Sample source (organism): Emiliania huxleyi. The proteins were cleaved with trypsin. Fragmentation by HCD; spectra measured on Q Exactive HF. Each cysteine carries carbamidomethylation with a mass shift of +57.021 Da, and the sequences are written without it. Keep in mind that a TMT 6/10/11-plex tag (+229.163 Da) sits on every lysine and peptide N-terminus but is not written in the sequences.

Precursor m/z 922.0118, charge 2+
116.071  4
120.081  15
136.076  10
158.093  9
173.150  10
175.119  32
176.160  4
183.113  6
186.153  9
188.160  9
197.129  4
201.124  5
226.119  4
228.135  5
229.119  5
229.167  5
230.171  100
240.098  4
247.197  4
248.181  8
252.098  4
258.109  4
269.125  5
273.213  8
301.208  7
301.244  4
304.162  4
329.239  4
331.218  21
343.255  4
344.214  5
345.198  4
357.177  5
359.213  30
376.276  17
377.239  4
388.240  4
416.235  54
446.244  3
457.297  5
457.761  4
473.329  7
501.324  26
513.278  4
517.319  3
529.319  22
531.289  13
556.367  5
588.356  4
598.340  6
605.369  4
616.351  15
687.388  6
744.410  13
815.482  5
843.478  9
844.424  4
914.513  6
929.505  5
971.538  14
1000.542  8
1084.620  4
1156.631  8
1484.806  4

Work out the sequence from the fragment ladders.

From precursor m/z 922.0118 and charge 2+, the neutral mass comes to 1842.009 Da.

For the y series, read from the C-terminus and start from water plus a proton (19.018):
y1 175.119: +156.101 = R
y2 304.162: +129.043 = E
y4 531.289: +227.127 = a gap that may be A + R, or L/I + N, or Q + V (this step gives no order)
y 929.505: +398.216 = an unassigned stretch
y 1000.542: +71.037 = A
y 1156.631: +156.089 = a gap that may be R, or G + V (this step gives no order)
y 1484.806: +328.175 = an unassigned stretch
Taking the last y ion from MH+ leaves 358.21 = E with the terminal +229.16

b series, reading in from the N-terminus, initial value a proton (1.007):
b1 359.213: +358.206 = E with the terminal +229.16
b2 416.235: +57.022 = G
b3 529.319: +113.084 = L/I
b4 616.351: +87.032 = S
b5 687.388: +71.037 = A
b6 744.410: +57.022 = G
b7 843.478: +99.068 = V
b8 914.513: +71.035 = A
b9 971.538: +57.025 = G
b10 1084.620: +113.082 = L/I

b 1084.620 plus y 531.289 differs from the neutral mass plus two protons by 228.11 = a gap that may be D + L/I, or E + V (this step gives no order)

From these steps alone: EGLSAGVAGL<228.11><227.127>ER. Any L could be I.

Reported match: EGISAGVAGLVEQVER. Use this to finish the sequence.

- VE: calculated 228.111, observed 228.11
- QV: calculated 227.127, observed 227.127
Its calculated mass is 1842.005 Da, and the precursor gives 1842.009.

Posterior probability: 99%
Fragment assignments: {"158.093": "y1-NH3", "175.119": "y1", "183.113": "internal-IS-H2O", "201.124": "internal-IS", "228.135": "internal-QV", "229.119": "internal-VE", "230.171": "cleaved tag", "240.098": "internal-EQ-H2O", "258.109": "internal-EQ", "304.162": "y2", "331.218": "a1", "357.177": "internal-VEQ", "359.213": "b1", "388.240": "a2", "416.235": "b2", "501.324": "a3", "513.278": "y4-H2O", "529.319": "b3", "531.289": "y4", "588.356": "a4", "598.340": "b4-H2O", "616.351": "b4", "687.388": "b5", "744.410": "b6", "815.482": "a7", "843.478": "b7", "914.513": "b8", "929.505": "y8", "971.538": "b9", "1000.542": "y9", "1084.620": "b10", "1156.631": "y11", "1484.806": "y15"}